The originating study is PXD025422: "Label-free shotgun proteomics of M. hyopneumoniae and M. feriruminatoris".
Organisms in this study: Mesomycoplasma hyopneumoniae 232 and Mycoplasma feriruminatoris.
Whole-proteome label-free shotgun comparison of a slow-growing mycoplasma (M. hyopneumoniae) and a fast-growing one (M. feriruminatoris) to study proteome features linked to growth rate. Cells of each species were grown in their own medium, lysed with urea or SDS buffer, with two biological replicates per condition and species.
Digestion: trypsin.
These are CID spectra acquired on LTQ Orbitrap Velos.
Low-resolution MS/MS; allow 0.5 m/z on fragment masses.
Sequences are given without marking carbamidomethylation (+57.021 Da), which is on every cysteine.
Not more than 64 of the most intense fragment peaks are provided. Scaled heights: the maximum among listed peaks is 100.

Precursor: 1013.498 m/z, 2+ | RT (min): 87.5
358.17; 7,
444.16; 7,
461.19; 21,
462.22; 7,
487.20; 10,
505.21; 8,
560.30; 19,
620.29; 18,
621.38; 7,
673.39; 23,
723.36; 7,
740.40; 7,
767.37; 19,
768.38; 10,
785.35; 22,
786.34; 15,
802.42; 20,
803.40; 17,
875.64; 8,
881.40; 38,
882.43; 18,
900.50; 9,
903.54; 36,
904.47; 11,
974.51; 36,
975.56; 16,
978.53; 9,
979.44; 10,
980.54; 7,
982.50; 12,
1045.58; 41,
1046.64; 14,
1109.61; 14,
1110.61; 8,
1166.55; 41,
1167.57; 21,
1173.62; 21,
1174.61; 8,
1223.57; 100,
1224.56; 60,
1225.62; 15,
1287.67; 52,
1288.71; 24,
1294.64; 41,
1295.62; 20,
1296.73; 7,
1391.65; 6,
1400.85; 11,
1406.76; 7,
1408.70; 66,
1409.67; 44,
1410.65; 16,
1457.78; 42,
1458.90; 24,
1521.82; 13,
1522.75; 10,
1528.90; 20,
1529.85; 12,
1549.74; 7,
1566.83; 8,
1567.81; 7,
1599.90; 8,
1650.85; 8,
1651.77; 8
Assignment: EFVEINAGGIDNFGTDLSK - probable, 90%
Modified residues: none | Calculated monoisotopic mass: 2024.9691 Da | Matched intensity: 54% | Backbone bonds with an ion: 12 of 18 | From protein: Solute-binding protein family 5 domain-containing protein (mhp164, Q601N8) | Protein positions: 380-398 | Residues whose order the peaks leave open: E1-F2, I10-D11, G14-T15, D16-K19
Peak identities: 1223.57 -> y12, 1408.70 -> y14, 1224.56 -> y12 M+1, 1409.67 -> y14 M+1, 1294.64 -> y13, 1166.55 -> y11, 881.40 -> y8, 785.35 -> b7-H2O, 1167.57 -> y11 M+1, 1295.62 -> y13 M+1, 767.37 -> y7, 882.43 -> y8 M+1, 620.29 -> y6, 803.40 -> b7, 1109.61 -> y10, 1521.82 -> y15, 979.44 -> y9-NH3, 1522.75 -> y15 M+1, 768.38 -> y7 M+1, 487.20 -> b4-H2O, 978.53 -> y9-H2O, 1650.85 -> y16, 875.64 -> y17(2+), 1110.61 -> y10 M+1, 505.21 -> b4, 358.17 -> b3-H2O, 621.38 -> y6 M+1, 980.54 -> y9-NH3 M+1, 444.16 -> y4-H2O, 462.22 -> y4, 1406.76 -> b13, 1391.65 -> y14-NH3